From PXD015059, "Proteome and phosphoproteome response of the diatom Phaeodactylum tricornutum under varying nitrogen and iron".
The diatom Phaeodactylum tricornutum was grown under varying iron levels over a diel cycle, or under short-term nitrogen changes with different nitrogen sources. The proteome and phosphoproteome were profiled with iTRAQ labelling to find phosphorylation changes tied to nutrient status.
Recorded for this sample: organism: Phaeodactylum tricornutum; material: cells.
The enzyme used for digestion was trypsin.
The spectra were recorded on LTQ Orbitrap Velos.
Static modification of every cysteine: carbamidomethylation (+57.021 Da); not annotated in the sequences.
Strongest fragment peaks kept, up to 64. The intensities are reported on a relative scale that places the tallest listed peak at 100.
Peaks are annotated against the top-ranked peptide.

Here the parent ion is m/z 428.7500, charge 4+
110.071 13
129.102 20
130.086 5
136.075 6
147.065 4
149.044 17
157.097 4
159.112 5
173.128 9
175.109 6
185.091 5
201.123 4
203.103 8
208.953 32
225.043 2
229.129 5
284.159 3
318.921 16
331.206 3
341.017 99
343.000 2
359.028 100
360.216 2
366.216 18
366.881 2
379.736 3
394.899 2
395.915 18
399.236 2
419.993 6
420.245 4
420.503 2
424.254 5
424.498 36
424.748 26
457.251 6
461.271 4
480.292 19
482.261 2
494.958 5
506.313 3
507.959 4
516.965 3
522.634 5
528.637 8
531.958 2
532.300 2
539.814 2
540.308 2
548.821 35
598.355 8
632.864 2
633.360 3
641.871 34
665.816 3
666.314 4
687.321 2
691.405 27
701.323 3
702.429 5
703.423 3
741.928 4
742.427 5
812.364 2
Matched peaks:
702.43	y6
480.29	y8^2+
548.82	y9^2+
366.22	y9^3+
598.36	y10^2+
399.24	y10^3+
641.87	y11^2+
691.41	y12^2+
461.27	y12^3+
741.93	y13^2+
494.96	y13^3+
528.64	y14^3+
539.81	y9-H2O^2+
540.31	y9-NH3^2+
632.86	y11-H2O^2+
633.36	y11-NH3^2+
157.10	b3-H2O^2+
424.25	p-H2O^4+
424.50	p-NH3^4+
110.07	immonium H
424.75	p-NH3^4+ isotope
742.43	y13^2+ isotope
Proposed sequence: KTTVSVHTRPVAFIR (confidence 90%)
Elemental formula: C77H130N24O20
Mass error: -10.7 ppm
Matched intensity: 38%
Order not shown by the fragments: T8-R9, P10-R15